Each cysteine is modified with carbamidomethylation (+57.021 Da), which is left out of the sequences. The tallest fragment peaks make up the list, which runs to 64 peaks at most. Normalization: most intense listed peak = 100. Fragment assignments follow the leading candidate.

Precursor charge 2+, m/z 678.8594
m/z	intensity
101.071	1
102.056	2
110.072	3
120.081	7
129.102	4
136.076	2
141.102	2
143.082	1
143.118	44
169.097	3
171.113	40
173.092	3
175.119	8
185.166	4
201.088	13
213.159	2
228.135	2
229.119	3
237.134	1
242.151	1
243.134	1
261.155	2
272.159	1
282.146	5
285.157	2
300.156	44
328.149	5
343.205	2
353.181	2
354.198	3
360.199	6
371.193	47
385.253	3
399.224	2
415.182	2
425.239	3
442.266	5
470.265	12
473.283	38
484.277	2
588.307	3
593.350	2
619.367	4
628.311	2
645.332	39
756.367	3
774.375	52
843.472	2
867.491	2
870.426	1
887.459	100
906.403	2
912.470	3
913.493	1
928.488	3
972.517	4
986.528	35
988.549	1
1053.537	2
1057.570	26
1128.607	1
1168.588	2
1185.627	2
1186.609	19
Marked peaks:
* 101.071 = Q immonium
* 102.056 = E immonium
* 143.118 = a2
* 171.113 = b2
* 173.092 = int. EA-CO
* 175.119 = y1
* 185.166 = int. VI-CO
* 201.088 = int. EA
* 213.159 = int. VI
* 229.119 = int. VE
* 243.134 = int. IE
* 272.159 = a3
* 282.146 = b3-H2O
* 300.156 = b3
* 353.181 = b4-H2O
* 360.199 = y3
* 371.193 = b4
* 399.224 = int. VEAV
* 415.182 = int. IEGD
* 442.266 = a5
* 470.265 = b5
* 473.283 = y4
* 588.307 = y5
* 628.311 = y6-NH3
* 645.332 = y6
* 756.367 = y7-H2O
* 774.375 = y7
* 870.426 = y8-NH3
* 887.459 = y8
* 986.528 = y9
* 1057.570 = y10
* 1168.588 = y11-H2O
* 1186.609 = y11
Peptide call: AVEAVIEGDLGQR
Estimated confidence: confident, 99%
Runners-up: none close
Mods: none
Elemental formula: C57H97N17O21
Calculated mass: 1355.7045 Da
Precursor mass error: -0.2 ppm
Intensity explained: 88%
Bond coverage: 10 of 12
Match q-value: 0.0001
Measured neutral mass: 1355.704 Da
Order not shown by the fragments: A1-V2, G11-Q12

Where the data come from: Species of origin: Verticillium dahliae JR2. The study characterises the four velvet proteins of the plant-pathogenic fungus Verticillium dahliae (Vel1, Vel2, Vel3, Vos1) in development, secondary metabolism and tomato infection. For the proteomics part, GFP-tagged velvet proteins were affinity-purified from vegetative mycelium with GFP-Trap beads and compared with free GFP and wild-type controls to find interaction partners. Experimental condition: strain: JR2; material: mycelium; medium: potato dextrose medium; time: 72 h growth; extract: GFP-Trap affinity pull-down. The sample was digested using trypsin. Note that the instrument was Q Exactive HF. Fragment peaks have been charge-reduced to 1+ wherever their charge could be determined.